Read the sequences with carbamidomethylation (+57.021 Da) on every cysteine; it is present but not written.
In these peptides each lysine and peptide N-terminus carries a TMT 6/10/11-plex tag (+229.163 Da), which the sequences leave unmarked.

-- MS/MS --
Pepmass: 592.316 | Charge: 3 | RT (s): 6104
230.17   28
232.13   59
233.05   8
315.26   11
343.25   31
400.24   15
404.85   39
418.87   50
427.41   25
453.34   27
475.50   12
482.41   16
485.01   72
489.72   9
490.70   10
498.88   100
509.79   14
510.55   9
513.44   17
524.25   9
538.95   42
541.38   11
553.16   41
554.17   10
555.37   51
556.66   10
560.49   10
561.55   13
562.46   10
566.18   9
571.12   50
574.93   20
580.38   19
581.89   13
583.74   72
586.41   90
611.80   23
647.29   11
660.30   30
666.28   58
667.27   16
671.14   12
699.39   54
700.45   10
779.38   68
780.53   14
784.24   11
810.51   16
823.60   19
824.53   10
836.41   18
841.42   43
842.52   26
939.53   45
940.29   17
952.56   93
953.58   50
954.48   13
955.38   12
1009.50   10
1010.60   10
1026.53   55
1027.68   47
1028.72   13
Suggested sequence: LIQDHCLLACFR, high, 99%
Mods: only the fixed ones
Cleavages seen: 8 of 11
Protein match: Eukaryotic translation initiation factor 4E type (PAPYR_12485, A0ABQ8U1T4)
Protein positions: 57-68
Cleavage: one end was not made by the enzyme
Annotated peaks:
* 553.16 = y_4
* 666.28 = y_5
* 779.38 = y_6
* 939.53 = y_7
* 538.95 = y_8²⁺
* 660.30 = y_10²⁺
* 343.25 = b_1
* 699.39 = b_4
* 836.41 = b_5
* 418.87 = b_5²⁺
* 498.88 = b_6²⁺
* 555.37 = b_7²⁺
* 611.80 = b_8²⁺
* 647.29 = b_9²⁺
* 489.72 = b_6-H2O²⁺
* 315.26 = a_1
* 586.41 = prec-H2O³⁺
* 554.17 = y_4+i
* 667.27 = y_5+i
* 700.45 = b_4+i
* 780.53 = y_6+i

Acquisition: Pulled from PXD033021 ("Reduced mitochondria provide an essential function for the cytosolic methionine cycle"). Sample from Paratrimastix pyriformis. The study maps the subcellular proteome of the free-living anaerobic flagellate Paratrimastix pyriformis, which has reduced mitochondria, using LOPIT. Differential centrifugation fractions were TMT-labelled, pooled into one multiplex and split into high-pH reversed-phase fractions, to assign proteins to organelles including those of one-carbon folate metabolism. The sample: material: cells; tmt channels: differential centrifugation subcellular fractions (LOPIT). Proteolysis was carried out with trypsin. Measured on Orbitrap Fusion (CID). MS2 resolution: low (0.5 m/z tolerance).